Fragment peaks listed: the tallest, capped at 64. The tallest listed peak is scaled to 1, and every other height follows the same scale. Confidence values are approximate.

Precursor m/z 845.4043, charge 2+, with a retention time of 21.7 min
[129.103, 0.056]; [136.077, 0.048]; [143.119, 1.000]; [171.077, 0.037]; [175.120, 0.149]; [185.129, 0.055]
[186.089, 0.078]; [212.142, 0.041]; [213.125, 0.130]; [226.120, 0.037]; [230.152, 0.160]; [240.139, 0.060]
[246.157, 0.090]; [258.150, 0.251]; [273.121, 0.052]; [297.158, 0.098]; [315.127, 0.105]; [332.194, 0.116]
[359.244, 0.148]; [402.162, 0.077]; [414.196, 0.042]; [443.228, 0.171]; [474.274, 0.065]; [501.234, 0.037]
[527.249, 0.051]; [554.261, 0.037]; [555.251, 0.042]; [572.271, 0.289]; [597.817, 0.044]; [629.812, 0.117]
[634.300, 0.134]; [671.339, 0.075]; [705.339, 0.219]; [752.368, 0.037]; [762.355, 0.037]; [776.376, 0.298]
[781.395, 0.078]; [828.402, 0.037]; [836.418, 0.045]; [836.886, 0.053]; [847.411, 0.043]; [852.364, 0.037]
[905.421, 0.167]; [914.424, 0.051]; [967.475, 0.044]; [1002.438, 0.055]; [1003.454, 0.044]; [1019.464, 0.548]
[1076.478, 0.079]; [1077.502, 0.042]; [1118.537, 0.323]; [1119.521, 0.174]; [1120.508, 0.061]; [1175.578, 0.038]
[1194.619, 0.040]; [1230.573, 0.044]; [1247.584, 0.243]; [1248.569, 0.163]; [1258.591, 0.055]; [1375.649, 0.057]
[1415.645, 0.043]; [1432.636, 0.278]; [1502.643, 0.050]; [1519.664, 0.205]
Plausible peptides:
#1 [+57.0215]-ISGQEVNEAAC[+57.0215]DIAR (0.75)
Neutral mass: 1688.794 Da
Explained peaks: a1 = 143.12, y1 = 175.12, IA internal = 185.13, GQ internal = 186.09, a2 = 230.15, b2-H2O = 240.14, y2 = 246.16, b2 = 258.15, SGQ internal = 273.12, b3-H2O = 297.16, y3 = 359.24, SGQE internal = 402.16, b4 = 443.23, y4 = 474.27, y9-H2O^2 = 501.23, b5-H2O = 554.26, b5-NH3 = 555.25, b5 = 572.27, y5 = 634.30, b6 = 671.34, y6 = 705.34, y7 = 776.38, prec-NH3^2 = 836.89, y8 = 905.42, b8 = 914.42, y9-NH3 = 1002.44, y9 = 1019.46, y10 = 1118.54, y11 = 1247.58, y12 = 1375.65, y13-NH3 = 1415.65, y13 = 1432.64, y14-NH3 = 1502.64, y14 = 1519.66

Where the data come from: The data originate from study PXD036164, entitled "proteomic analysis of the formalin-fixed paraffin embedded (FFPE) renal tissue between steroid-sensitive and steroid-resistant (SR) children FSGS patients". The sample is from Homo sapiens. The sample: material: kidney biopsy, formalin-fixed paraffin-embedded; clinical group: focal segmental glomerulosclerosis (children). Digestion protease: trypsin. The instrument was Q Exactive HF, and the fragmentation method was HCD.